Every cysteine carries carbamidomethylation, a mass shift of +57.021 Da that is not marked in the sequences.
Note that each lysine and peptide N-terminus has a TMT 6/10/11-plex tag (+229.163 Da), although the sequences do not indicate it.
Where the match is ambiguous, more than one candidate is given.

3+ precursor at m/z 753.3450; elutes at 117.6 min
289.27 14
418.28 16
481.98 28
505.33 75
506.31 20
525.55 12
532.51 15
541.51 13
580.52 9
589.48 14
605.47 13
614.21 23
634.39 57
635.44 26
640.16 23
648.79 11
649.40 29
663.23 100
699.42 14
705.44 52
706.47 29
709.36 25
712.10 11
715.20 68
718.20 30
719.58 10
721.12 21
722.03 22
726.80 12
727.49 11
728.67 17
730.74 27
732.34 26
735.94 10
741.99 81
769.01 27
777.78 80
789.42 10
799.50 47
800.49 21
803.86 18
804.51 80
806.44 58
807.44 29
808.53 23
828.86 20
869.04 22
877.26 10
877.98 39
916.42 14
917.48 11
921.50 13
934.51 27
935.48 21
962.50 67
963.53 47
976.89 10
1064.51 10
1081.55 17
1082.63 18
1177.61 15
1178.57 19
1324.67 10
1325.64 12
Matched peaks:
y2+ +NR: 289.27
y3+ +E: 418.28
y4+ +S: 505.33
y5+ +E: 634.39
y6+ +A: 705.44
y7+ +T: 806.44
y8+ +Q: 934.51
y9+ +F: 1081.55
y9++: 541.51
y10++ +Q: 605.47
y11++ +S: 648.79
y12++ +Y: 730.74
b5+: 799.50
b6+ +Y: 962.50
b8+ +SQ: 1177.61
b8++: 589.48
b9+ +F: 1324.67
b9++: 663.23
b11++ +QT: 777.78
y7-NH3+: 789.42
y9-NH3+: 1064.51
y9-H2O++: 532.51
b8-H2O++: 580.52
b10-H2O++: 718.20
b11-H3PO4++: 728.67
prec-H3PO4+++: 721.12
y4+ 13C: 506.31
y5+ 13C: 635.44
y6+ 13C: 706.47
b5+ 13C: 800.49
y7+ 13C: 807.44
b6+ 13C: 963.53
Peptide candidates:
1) STS(ph)TLYSQFQTAESENR | 0.45
2) S(ph)TSTLYSQFQTAESENR | 0.25
3) ST(ph)STLYSQFQTAESENR | 0.15
The site of the modification is ambiguous.
Taxon: Homo sapiens; Measured neutral mass: 2257.013 Da

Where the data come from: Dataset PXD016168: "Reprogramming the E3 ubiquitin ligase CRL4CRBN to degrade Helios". In terms of species, the sample is from Homo sapiens. enzyme=trypsin. Instrument used: Orbitrap Fusion Lumos. Fragmentation used: CID. Low-resolution MS/MS; allow 0.5 m/z on fragment masses.